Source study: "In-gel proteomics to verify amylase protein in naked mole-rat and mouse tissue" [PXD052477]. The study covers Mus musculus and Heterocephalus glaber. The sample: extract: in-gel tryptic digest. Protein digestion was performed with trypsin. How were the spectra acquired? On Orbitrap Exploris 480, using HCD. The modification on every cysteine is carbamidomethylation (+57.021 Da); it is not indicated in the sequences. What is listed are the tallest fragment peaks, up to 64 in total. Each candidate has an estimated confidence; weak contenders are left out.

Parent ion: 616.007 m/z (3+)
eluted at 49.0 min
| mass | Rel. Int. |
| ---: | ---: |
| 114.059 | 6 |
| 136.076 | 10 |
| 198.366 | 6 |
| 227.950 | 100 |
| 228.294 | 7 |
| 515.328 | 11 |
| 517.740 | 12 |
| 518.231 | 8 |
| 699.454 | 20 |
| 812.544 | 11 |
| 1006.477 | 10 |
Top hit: RLPCTENYLALILNR
Assignment confidence: low
Measured neutral mass: 1844.999 Da
Fragment annotation:
515.328	y4
699.454	y6
812.544	y7
517.740	b8^2+
136.076	immonium Y